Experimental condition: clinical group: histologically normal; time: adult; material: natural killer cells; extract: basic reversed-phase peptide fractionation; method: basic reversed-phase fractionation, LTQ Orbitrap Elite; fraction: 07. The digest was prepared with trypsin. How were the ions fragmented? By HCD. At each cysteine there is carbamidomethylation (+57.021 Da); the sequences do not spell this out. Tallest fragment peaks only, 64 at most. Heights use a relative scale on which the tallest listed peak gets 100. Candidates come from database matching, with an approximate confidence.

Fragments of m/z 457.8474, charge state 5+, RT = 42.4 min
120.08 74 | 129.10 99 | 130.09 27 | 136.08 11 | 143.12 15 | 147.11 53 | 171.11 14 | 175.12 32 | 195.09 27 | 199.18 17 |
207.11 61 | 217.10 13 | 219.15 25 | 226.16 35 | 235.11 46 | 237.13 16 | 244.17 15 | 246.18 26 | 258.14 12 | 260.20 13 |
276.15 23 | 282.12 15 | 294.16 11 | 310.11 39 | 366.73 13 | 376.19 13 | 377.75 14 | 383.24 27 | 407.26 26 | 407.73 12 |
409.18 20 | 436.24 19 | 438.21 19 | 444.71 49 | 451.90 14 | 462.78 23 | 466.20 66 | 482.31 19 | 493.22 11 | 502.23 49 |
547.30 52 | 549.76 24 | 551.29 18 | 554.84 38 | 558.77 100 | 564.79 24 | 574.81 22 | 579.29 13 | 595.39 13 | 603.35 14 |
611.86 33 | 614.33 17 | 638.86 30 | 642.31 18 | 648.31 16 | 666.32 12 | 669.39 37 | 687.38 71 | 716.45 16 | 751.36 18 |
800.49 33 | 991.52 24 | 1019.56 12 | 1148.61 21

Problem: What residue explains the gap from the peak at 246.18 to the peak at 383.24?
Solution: The difference is 137.06, which corresponds to histidine (H), residue mass 137.06.

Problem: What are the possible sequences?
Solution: N[Deamidated]GHVGISFVPKETGEHLVHVK 99%

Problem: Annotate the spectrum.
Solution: 120.08 immonium F; 129.10 y1-18; 130.09 y1-17; 147.11 y1; 246.18 y2; 258.14 GIS internal; 282.12 a3; 294.16 GHV internal; 310.11 b3; 366.73 y6(2+); 383.24 y3; 409.18 b4; 438.21 a5; 466.20 b5; 482.31 y4; 551.29 a6; 574.81 y10(2+); 579.29 b6; 595.39 y5; 638.86 y11(2+); 642.31 PKETGE internal; 648.31 b7-18; 666.32 b7; 687.38 y12(2+); 1019.56 y9; 1148.61 y10

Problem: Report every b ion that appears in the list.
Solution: b3, b4, b5, b6 and b7.

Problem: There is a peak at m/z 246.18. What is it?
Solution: mz=246.18; ion=y2; description=the last 2 residues (VK), charge 1+

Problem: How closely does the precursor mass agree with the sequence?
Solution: Compared with the calculated m/z (457.8466), the error amounts to +1.8 ppm.